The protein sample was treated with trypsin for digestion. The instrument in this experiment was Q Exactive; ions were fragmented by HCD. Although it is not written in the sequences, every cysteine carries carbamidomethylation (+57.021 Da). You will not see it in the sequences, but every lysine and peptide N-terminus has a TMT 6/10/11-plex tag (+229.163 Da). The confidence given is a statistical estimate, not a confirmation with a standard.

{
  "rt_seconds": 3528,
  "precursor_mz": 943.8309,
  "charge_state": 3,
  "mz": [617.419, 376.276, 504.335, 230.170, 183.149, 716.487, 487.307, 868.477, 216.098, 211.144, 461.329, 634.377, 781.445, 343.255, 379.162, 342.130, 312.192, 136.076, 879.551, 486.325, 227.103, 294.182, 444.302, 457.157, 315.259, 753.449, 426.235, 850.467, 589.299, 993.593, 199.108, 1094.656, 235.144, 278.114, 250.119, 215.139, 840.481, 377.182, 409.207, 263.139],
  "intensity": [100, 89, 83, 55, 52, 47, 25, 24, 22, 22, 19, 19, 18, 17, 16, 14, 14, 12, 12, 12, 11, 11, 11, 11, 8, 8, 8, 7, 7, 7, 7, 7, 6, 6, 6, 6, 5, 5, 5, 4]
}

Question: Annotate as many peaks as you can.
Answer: 376.28 [y1], 504.34 [y2], 617.42 [y3], 716.49 [y4], 879.55 [y5], 993.59 [y6], 343.26 [b1], 444.30 [b2], 634.38 [b3], 781.45 [b4], 868.48 [b5], 486.33 [y2-H2O], 487.31 [y2-NH3], 850.47 [b5-H2O], 315.26 [a1], 753.45 [a4], 840.48 [a5], 183.15 [int(PI-CO)], 199.11 [int(PE-CO)], 211.14 [int(PI)], 215.14 [int(IT)], 216.10 [int(TN)], 227.10 [int(PE)], 235.14 [int(YV-CO)], 250.12 [int(NY-CO)], 263.14 [int(YV)], 278.11 [int(NY)], 294.18 [int(PIT-H2O)], 312.19 [int(PIT)], 342.13 [int(PED)], 377.18 [int(NYV)], 379.16 [int(TNY)], 426.24 [int(PITN)], 457.16 [int(PEDD)], 589.30 [int(PITNY)], 136.08 [Imm-Y], 230.17 [intact tag]

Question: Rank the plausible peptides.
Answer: LTW[+3.9949]FSPEDDGGSPITNYVIQK
Confidence: probable, 90%

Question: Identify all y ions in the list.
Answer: y1, y2, y3, y4, y5 and y6.